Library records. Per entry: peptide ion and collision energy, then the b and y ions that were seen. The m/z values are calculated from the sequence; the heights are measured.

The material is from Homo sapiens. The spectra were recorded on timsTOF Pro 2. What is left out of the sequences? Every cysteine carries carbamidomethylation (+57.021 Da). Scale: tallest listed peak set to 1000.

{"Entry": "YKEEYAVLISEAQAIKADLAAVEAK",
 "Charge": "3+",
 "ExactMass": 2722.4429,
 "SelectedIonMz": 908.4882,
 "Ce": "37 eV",
 "msms": {"218.150": [685, "y2"], "292.166": [522, "b2"], "421.208": [435, "b3"], "446.261": [500, "y4"], "517.298": [337, "y5"], "550.251": [109, "b4"], "588.335": [446, "y6"], "664.383": [652, "y13²⁺"], "701.419": [272, "y7"], "713.314": [391, "b5"], "798.401": [239, "b14²⁺"], "816.446": [130, "y8"], "864.481": [120, "y17²⁺"], "883.420": [728, "b7"], "887.483": [348, "y9"], "918.991": [1000, "b16²⁺"], "921.023": [707, "y18²⁺"], "970.557": [728, "y19²⁺"], "996.504": [109, "b8"], "1006.075": [293, "y20²⁺"], "1015.578": [109, "y10"], "1087.607": [739, "y21²⁺"], "1109.588": [217, "b9"], "1128.662": [413, "y11"], "1152.128": [457, "y22²⁺"], "1189.136": [120, "b22²⁺"], "1196.620": [304, "b10"], "1216.650": [304, "y23²⁺"], "1253.657": [380, "b23²⁺"]}}

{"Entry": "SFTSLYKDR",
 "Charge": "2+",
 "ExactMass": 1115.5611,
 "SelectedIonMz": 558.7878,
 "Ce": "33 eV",
 "msms": {"418.241": [258, "y3"], "581.304": [1000, "y4"], "694.388": [138, "y5"], "781.420": [63, "y6"], "882.468": [151, "y7"], "1029.536": [69, "y8"]}}

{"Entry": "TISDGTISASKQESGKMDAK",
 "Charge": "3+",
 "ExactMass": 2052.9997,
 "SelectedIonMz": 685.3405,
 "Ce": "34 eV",
 "msms": {"215.139": [586, "b2"], "333.177": [264, "y3"], "464.217": [678, "y4"], "561.285": [483, "y10²⁺"], "575.267": [264, "b6"], "649.334": [287, "y6"], "683.835": [287, "y13²⁺"], "688.351": [425, "b7"], "736.366": [333, "y7"], "819.412": [287, "y16²⁺"], "920.441": [1000, "y18²⁺"], "993.467": [115, "y9"], "1121.562": [287, "y10"], "1279.631": [115, "y12"], "1366.663": [149, "y13"]}}

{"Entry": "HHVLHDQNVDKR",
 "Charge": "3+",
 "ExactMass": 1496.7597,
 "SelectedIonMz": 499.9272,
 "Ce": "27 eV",
 "msms": {"275.125": [416, "b2"], "303.214": [535, "y2"], "370.185": [287, "b6²⁺"], "374.194": [733, "b3"], "418.241": [386, "y3"], "437.723": [465, "y7²⁺"], "487.278": [505, "b4"], "506.252": [1000, "y8²⁺"], "517.309": [337, "y4"], "540.770": [406, "b9²⁺"], "562.794": [842, "y9²⁺"], "598.284": [287, "b10²⁺"], "612.328": [109, "y10²⁺"], "624.336": [99, "b5"], "631.352": [505, "y5"], "680.858": [376, "y11²⁺"], "739.363": [248, "b6"], "759.411": [495, "y6"], "874.438": [109, "y7"], "1011.497": [129, "y8"], "1124.581": [416, "y9"]}}

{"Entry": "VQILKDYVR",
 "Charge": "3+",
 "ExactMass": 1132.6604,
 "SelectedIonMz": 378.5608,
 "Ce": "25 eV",
 "msms": {"228.134": [338, "b2"], "274.187": [620, "y2"], "397.232": [451, "y6²⁺"], "437.251": [1000, "y3"], "552.278": [634, "y4"], "680.373": [676, "y5"], "793.457": [155, "y6"]}}

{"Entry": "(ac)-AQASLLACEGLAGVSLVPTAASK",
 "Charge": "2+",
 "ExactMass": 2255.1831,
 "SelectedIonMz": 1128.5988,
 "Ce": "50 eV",
 "msms": {"513.267": [608, "b5"], "574.320": [784, "y6"], "626.351": [235, "b6"], "673.388": [706, "y7"], "697.388": [1000, "b7"], "986.461": [216, "b9"], "1029.594": [627, "y11"], "1284.625": [196, "b13"], "1559.810": [451, "y16"]}}

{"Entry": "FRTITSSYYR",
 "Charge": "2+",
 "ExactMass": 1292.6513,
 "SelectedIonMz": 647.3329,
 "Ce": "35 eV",
 "msms": {"501.246": [186, "y3"], "588.278": [214, "y4"], "619.356": [157, "b5"], "675.310": [357, "y5"], "706.388": [529, "b6"], "776.357": [343, "y6"], "793.420": [143, "b7"], "889.441": [814, "y7"], "956.484": [643, "b8"], "990.489": [1000, "y8"], "1119.547": [543, "b9"]}}

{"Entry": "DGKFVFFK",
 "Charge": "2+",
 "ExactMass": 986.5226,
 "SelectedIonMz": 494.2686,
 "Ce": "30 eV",
 "msms": {"294.181": [577, "y2"], "441.250": [750, "y3"], "448.219": [423, "b4"], "540.318": [385, "y4"], "547.287": [1000, "b5"], "687.386": [404, "y5"], "694.356": [885, "b6"]}}

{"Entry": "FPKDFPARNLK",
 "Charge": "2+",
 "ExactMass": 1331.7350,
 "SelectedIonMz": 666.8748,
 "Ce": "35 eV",
 "msms": {"374.240": [474, "y3"], "530.341": [442, "y4"], "601.378": [1000, "y5"], "635.319": [684, "b5"], "732.372": [442, "b6"], "803.409": [253, "b7"], "959.510": [305, "b8"], "960.526": [337, "y8"], "1186.637": [421, "b10"]}}

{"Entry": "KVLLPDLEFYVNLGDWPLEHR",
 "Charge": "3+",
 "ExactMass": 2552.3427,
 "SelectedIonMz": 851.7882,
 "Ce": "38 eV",
 "msms": {"228.171": [682, "b2"], "312.178": [261, "y2"], "326.182": [295, "y5²⁺"], "341.255": [307, "b3"], "419.222": [295, "y6²⁺"], "441.220": [341, "y3"], "454.339": [852, "b4"], "454.776": [114, "b8²⁺"], "476.735": [636, "y7²⁺"], "505.246": [273, "y8²⁺"], "528.310": [170, "b9²⁺"], "551.392": [477, "b5"], "554.305": [614, "y4"], "561.788": [489, "y9²⁺"], "609.842": [409, "b10²⁺"], "618.810": [273, "y10²⁺"], "651.357": [1000, "y5"], "659.376": [273, "b11²⁺"], "666.419": [614, "b6"], "716.398": [750, "b12²⁺"], "837.437": [466, "y6"], "858.964": [295, "b15²⁺"], "908.545": [489, "b8"], "952.464": [477, "y7"], "1000.530": [489, "b17²⁺"], "1009.485": [523, "y8"], "1050.513": [386, "y17²⁺"], "1055.614": [659, "b9"], "1107.055": [295, "y18²⁺"], "1122.569": [466, "y9"], "1163.597": [977, "y19²⁺"], "1213.131": [636, "y20²⁺"], "1218.677": [352, "b10"], "1236.612": [125, "y10"], "1317.745": [273, "b11"], "1335.680": [295, "y11"], "1431.788": [114, "b12"], "1544.872": [227, "b13"]}}